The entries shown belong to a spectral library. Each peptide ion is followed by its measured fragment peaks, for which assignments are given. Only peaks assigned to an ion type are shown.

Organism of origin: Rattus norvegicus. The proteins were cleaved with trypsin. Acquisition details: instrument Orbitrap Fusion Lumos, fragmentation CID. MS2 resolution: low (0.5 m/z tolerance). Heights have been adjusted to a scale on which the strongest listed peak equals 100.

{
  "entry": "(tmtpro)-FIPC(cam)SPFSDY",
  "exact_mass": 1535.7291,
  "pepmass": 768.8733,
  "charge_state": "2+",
  "Mz": [384.2, 452.3, 537.4, 565.4, 566.4, 628.3, 629.3, 715.3, 716.3, 822.4, 823.4, 909.5, 910.5, 954.4, 972.4, 973.4, 1085.5, 1086.5, 1153.6],
  "relInt": [1, 9, 2, 100, 12, 11, 1, 7, 2, 8, 1, 17, 2, 3, 90, 22, 5, 2, 3],
  "ann": ["y3", "b1", "a2", "b2", "b2 isotope", "y5", "y5 isotope", "y6", "y6 isotope", "b4", "b4 isotope", "b5", "b5 isotope", "y8-H2O", "y8", "y8 isotope", "y9", "y9 isotope", "b7"]
}
Certainty: confident